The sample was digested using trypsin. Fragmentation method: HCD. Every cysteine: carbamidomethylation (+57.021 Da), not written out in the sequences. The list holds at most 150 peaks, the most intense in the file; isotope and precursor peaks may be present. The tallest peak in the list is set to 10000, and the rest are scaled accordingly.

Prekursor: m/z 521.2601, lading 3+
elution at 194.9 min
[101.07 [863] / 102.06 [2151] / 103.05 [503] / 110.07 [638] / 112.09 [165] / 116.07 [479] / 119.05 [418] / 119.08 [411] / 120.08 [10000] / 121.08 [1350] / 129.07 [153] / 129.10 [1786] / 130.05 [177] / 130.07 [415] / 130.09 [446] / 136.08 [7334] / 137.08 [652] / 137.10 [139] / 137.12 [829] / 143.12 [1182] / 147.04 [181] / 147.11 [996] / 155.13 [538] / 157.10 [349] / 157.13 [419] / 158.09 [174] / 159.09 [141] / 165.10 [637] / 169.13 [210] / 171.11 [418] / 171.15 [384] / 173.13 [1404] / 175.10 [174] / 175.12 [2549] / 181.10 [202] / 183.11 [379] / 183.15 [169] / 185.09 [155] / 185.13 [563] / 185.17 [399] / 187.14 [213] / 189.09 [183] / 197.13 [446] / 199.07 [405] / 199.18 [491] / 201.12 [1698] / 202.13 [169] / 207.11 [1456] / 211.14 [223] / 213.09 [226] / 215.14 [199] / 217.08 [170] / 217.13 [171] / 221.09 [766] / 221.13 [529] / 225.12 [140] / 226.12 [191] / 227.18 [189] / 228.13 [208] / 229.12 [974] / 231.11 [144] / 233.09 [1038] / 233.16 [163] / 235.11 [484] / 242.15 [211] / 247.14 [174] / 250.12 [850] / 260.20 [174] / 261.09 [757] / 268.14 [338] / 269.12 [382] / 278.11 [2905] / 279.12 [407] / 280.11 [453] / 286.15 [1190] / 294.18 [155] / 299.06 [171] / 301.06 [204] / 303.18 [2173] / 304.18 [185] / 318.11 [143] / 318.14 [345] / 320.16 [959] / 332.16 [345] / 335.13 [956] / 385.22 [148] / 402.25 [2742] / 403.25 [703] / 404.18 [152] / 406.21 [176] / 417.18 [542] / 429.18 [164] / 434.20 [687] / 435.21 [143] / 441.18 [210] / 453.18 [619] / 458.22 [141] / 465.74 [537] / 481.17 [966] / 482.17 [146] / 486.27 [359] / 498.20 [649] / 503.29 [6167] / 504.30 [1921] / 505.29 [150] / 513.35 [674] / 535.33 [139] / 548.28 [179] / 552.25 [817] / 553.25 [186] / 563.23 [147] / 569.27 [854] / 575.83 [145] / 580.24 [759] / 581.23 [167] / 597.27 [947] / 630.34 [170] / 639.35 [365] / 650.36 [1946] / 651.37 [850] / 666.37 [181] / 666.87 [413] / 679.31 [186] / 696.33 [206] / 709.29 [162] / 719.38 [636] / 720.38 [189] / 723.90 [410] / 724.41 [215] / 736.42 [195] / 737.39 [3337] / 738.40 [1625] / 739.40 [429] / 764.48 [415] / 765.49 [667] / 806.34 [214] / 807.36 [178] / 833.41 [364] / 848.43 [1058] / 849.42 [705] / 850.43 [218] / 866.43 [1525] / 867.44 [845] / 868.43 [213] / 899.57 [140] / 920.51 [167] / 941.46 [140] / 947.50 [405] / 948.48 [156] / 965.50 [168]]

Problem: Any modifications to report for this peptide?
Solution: No.

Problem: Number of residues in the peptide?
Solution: Residue count: 13.

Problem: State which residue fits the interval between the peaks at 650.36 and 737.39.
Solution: Peak-to-peak difference 87.03; matches serine (S), residue mass 87.03.

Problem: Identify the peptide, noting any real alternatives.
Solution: YNYGVVESFTVQR
Match probability: 0.99

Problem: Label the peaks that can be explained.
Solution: 101.07 (imm Q), 102.06 (imm E), 112.09 (imm R-NH3), 120.08 (imm F), 121.08 (imm F M+1), 129.10 (int. GV-CO), 136.08 (imm Y), 137.08 (imm Y M+1), 157.10 (int. GV), 158.09 (y1-NH3), 173.13 (int. TV-CO), 175.12 (y1), 183.11 (int. TV-H2O), 189.09 (int. ES-CO), 199.07 (int. ES-H2O), 201.12 (int. TV), 202.13 (int. TV M+1), 207.11 (int. SF-CO), 217.08 (int. ES), 221.09 (int. YG), 228.13 (int. VQ), 229.12 (int. VE), 235.11 (int. SF), 250.12 (a2), 261.09 (b2-NH3), 278.11 (b2), 279.12 (b2 M+1), 286.15 (y2-NH3), 303.18 (y2), 304.18 (y2 M+1), 320.16 (int. YGV), 335.13 (int. NYG), 385.22 (y3-NH3), 402.25 (y3), 403.25 (y3 M+1), 434.20 (int. NYGV), 435.21 (int. NYGV M+1), 441.18 (b3), 481.17 (b4-NH3), 482.17 (b4-NH3 M+1), 486.27 (y4-NH3), 498.20 (b4), 503.29 (y4), 504.30 (y4 M+1), 569.27 (a5), 580.24 (b5-NH3), 597.27 (b5), 650.36 (y5), 679.31 (b6-NH3), 696.33 (b6), 719.38 (y6-H2O), 720.38 (y6-H2O M+1), 737.39 (y6), 738.40 (y6 M+1), 739.40 (y6 M+2), 807.36 (b7-H2O), 848.43 (y7-H2O), 849.42 (y7-H2O M+1), 850.43 (y7-H2O M+2), 866.43 (y7), 867.44 (y7 M+1), 868.43 (y7 M+2), 947.50 (y8-H2O), 948.48 (y8-NH3), 965.50 (y8)

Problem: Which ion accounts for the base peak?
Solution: The ion observed at m/z 120.08 is imm F. It represents the immonium ion of phenylalanine.